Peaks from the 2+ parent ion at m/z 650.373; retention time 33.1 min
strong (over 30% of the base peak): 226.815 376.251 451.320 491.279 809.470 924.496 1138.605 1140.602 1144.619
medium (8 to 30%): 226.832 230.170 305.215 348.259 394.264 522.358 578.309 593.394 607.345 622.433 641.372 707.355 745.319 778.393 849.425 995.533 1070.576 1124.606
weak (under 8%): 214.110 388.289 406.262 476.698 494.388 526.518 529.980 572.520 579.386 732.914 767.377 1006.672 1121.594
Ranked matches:
  (+304.21)-AN(+0.98)SEAAK(+304.21) 99%
PTMs: a TMTpro tag on the N-terminus, deamidation on N2 and a TMTpro tag on K7
Calculated monoisotopic mass: 1298.7327 Da
Explained intensity: 55%
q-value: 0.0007
Protein's organism: Bdellovibrio bacteriovorus
Order taken from the database: none
Assignments: 305.215 whole tag, 348.259 a1, 376.251 b1, 451.320 y1, 491.279 b2, 522.358 y2, 578.309 b3, 593.394 y3, 641.372 p-H2O^2+, 707.355 b4, 778.393 b5, 809.470 y5, 849.425 b6, 924.496 y6

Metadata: Proteins were cut into peptides with trypsin. The instrument was Orbitrap Fusion Lumos.